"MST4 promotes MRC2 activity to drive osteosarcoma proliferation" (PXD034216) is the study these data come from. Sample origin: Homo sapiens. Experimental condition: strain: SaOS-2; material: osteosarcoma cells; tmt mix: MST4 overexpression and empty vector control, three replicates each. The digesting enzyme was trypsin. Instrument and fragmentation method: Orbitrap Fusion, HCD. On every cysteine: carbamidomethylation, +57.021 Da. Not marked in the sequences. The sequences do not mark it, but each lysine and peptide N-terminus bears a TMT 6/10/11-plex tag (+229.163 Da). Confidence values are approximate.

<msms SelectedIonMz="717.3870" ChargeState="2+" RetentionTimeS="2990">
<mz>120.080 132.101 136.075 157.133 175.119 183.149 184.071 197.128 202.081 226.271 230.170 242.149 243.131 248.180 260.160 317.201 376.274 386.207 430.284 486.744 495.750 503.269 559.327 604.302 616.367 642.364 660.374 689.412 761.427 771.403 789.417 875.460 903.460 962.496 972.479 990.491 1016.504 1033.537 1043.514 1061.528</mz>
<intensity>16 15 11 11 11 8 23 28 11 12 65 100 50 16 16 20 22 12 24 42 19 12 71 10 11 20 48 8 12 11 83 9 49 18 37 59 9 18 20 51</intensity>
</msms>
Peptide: SLETENSALQL [99%]
Modifications: only the fixed ones
Chemical formula: C58[13C]4H105N14[15N]O23
Mass error: -1.2 ppm
Intensity explained: 76%
Bonds covered: 10 of 10
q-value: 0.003
From protein: Lamin-B1 (LMNB1, P20700)
Position in protein: 52-62
Species: Homo sapiens
Termini: one end was not made by the enzyme
Order taken from the database: none
Peak labels: {"242.15": "y(2)-H2O", "789.42": "b(5)", "559.33": "b(3)", "230.17": "intact tag", "990.49": "b(7)", "1061.53": "b(8)", "243.13": "y(2)-NH3", "903.46": "b(6)", "660.37": "b(4)", "972.48": "b(7)-H2O", "430.28": "b(2)", "184.07": "internal NS-H2O", "1043.51": "b(8)-H2O", "317.20": "b(1)", "642.36": "b(4)-H2O", "962.50": "a(7)", "1033.54": "a(8)", "260.16": "y(2)", "132.10": "y(1)", "761.43": "a(5)", "202.08": "internal NS", "771.40": "b(5)-H2O", "875.46": "a(6)"}